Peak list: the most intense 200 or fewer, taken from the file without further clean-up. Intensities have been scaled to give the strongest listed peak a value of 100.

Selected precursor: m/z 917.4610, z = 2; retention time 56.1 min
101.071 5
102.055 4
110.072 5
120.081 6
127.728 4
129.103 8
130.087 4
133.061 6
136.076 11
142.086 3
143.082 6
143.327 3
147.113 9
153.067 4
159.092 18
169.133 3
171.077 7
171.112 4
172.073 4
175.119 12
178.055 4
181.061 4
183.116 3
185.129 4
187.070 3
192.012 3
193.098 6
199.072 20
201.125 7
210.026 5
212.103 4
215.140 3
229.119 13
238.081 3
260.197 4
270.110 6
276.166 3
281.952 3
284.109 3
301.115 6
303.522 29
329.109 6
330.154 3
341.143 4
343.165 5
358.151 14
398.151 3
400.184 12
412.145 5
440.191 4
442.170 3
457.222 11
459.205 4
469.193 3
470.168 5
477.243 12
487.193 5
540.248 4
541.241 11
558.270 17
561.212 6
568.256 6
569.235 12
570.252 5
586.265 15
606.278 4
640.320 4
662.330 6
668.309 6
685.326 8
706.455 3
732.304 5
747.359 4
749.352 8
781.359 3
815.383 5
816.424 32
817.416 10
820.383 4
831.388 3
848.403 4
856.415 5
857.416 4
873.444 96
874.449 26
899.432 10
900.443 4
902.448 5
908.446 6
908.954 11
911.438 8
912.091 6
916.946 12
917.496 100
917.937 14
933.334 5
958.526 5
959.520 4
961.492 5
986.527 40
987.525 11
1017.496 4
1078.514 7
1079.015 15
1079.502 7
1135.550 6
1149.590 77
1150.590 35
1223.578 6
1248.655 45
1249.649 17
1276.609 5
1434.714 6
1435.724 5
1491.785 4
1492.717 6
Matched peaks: 102.06 immonium E; 136.08 immonium Y; 159.09 immonium W; 171.11 LG internal; 172.07 NG internal; 175.12 y1; 201.13 a2; 229.12 b2; 276.17 y2; 301.12 ENG internal; 343.17 b3; 358.15 NGW internal; 400.18 b4; 457.22 NGWV internal; 477.24 y4; 487.19 ENGW internal; 558.27 a5; 568.26 b5-H2O; 569.24 b5-NH3; 586.27 b5; 606.28 y5; 668.31 b6-NH3; 685.33 b6; 816.42 y7; 848.40 b7; 856.42 y8-NH3; 857.42 y8-NH3 isotope; 873.44 y8; 874.45 y8 isotope; 908.45 p-H2O++; 908.95 p-NH3++; 961.49 b8; 986.53 y9; 987.53 y9 isotope; 1149.59 y10; 1150.59 y10 isotope; 1248.66 y11; 1249.65 y11 isotope; 1434.71 y12; 1435.72 y12 isotope; 1491.79 y13
Match: VENGWVYLGPLESNTR, probability 99%
Modified residues: none; Monoisotopic mass: 1832.9057 Da; Mass error: +0.9 ppm; Matched intensity: 55%; Backbone bonds with an ion: 12 of 15; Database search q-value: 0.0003; Source protein: Ubiquinol-cytochrome c reductase iron-sulfur subunit (KB449_11080, A0ABT6TFA3); Residues: 161-176; Order taken from the database: V1-E2, P10-L11, S13-N14

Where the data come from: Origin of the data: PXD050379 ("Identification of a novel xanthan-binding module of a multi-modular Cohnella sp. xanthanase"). Species: Cohnella sp. Conditions of this sample: strain: 56 VKM B-36720; genome: JAZDQE000000000; material: culture supernatant (secretome); extract: in-gel tryptic digest. Proteins were digested with trypsin. Fragmentation was carried out by HCD, with Q Exactive HF as the instrument.